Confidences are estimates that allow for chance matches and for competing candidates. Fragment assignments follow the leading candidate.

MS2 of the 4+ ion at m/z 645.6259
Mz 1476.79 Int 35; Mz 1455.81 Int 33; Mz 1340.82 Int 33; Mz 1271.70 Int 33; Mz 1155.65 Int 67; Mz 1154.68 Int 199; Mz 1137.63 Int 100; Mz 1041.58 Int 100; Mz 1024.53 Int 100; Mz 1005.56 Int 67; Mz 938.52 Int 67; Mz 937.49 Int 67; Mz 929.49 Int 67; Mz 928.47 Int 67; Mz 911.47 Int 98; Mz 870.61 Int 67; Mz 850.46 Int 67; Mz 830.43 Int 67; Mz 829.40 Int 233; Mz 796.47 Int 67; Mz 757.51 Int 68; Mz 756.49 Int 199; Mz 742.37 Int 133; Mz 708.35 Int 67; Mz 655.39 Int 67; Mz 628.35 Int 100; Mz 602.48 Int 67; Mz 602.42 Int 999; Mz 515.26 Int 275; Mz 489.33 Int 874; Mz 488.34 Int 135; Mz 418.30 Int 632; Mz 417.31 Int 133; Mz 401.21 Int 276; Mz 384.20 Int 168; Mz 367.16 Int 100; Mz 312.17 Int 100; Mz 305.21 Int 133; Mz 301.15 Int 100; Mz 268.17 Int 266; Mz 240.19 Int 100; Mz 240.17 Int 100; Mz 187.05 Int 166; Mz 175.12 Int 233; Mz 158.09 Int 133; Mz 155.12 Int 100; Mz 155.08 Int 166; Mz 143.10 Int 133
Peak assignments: 175.12 = y(1) +R, 401.21 = y(3) +PE, 515.26 = y(4) +N, 628.35 = y(5) +L, 829.40 = y(7) +SN, 928.47 = y(8) +V, 1041.58 = y(9) +L, 418.30 = b(1) +[+304.2054]-I, 489.33 = b(2) +A, 602.42 = b(3) +I, 756.49 = b(5) +PG, 158.09 = y(1)-NH3, 911.47 = y(8)-NH3, 1024.53 = y(9)-NH3, 1137.63 = y(10)-NH3, 268.17 = int. IPG, 305.21 = intact tag
Hits:
- [+304.2054]-IAIPGLAGAGNSVLLVSNLNPER	near certain, 99%
PTMs: an iTRAQ 8-plex tag on the N-terminus | Elemental formula: C107[13C]7H195N32[15N]O34 | Calculated mass: 2578.4749 Da | Mass error: -0.2 ppm | Explained intensity: 63% | Bond coverage: 11 of 22 | Neutral mass: 2578.474 Da | Residues the ladder does not order: P4-G5, L6-L14, S17-N18, P21-E22

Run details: The sample analysed here came from Homo sapiens. Digestion enzyme: trypsin. Data were collected on TripleTOF 5600.